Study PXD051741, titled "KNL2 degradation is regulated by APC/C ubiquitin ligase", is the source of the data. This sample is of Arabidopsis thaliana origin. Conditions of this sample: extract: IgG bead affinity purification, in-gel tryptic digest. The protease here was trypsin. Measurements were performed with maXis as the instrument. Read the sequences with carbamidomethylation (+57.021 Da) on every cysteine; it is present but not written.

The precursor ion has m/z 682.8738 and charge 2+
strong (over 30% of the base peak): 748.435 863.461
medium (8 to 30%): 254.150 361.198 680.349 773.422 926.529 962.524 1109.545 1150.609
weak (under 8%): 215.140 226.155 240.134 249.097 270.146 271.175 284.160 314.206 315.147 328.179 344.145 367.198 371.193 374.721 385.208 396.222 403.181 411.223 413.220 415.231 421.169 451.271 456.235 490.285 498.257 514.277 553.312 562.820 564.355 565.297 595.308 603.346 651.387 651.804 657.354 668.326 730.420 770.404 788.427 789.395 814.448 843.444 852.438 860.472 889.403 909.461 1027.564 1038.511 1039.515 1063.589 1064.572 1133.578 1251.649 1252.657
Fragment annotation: [(215.140, "b2"), (271.175, "y2-NH3"), (284.160, "b3-H2O"), (374.721, "y6^2+"), (385.208, "b4-H2O"), (403.181, "int. STVD"), (451.271, "y3"), (564.355, "y4"), (651.387, "y5"), (730.420, "y6-H2O"), (748.435, "y6"), (863.461, "y7"), (962.524, "y8"), (1063.589, "y9"), (1133.578, "y10-NH3"), (1150.609, "y10"), (1251.649, "y11"), (1252.657, "y11 isotope")]
Proposed peptides:
* ITSTVDPSIYLR 0.99
PTMs: none | Bonds covered: 9 of 11 | Protein match: DNA-directed RNA polymerase III subunit 2 (NRPC2, F4KD38) | Residues: 71-82 | Organism: Arabidopsis thaliana | Precursor neutral mass: 1363.733 Da | Order not fixed by the main ion series: Y10-R12